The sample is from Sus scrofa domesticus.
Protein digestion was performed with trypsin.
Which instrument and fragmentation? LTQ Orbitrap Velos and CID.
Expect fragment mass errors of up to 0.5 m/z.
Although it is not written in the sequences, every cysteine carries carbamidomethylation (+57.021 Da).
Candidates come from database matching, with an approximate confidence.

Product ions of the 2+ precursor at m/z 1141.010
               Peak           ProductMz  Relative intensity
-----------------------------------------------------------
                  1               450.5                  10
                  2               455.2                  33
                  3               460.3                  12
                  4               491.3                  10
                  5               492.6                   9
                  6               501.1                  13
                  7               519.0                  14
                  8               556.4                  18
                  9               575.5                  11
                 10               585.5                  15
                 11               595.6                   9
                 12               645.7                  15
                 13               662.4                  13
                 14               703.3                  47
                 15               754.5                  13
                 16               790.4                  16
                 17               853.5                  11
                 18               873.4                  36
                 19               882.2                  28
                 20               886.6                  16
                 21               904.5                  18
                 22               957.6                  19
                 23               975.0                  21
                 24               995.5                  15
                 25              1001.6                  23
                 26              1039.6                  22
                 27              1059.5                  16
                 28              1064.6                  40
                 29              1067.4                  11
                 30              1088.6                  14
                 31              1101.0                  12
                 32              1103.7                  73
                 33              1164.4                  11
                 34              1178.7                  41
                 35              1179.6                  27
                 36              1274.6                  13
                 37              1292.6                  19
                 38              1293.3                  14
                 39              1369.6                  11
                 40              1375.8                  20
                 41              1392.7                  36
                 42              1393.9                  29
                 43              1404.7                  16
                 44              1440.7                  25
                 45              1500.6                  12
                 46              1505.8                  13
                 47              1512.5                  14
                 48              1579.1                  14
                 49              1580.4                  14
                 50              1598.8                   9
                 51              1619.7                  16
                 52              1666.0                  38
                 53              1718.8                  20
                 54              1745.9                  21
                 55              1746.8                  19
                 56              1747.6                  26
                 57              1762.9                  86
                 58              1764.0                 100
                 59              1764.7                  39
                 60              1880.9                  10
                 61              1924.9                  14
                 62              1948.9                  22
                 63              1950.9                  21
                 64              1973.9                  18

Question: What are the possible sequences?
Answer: GM[+15.9949]GAWPSWTLNCQNSDTLAR
Reliability: 98%

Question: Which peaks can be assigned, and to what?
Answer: 460.3 = y4, 575.5 = y5, 662.4 = y6, 904.5 = y8, 1064.6 = y9, 1178.7 = y10, 1392.7 = y12, 1579.1 = y13, 1666.0 = y14, 1762.9 = y15, 882.2 = y15^2, 1948.9 = y16, 975.0 = y16^2, 703.3 = b7, 1103.7 = b10, 1505.8 = b13, 1619.7 = b14, 886.6 = y8-18, 1274.6 = y11-17, 1375.8 = y12-17, 1745.9 = y15-17, 501.1 = b5-18, 491.3 = a5, 1179.6 = y10+i, 1746.8 = y15-17+i, 1764.0 = y15+i

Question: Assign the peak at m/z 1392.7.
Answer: The ion y12 gives the peak at m/z 1392.7; it corresponds to the last 12 residues (TLNCQNSDTLAR), charge 1+.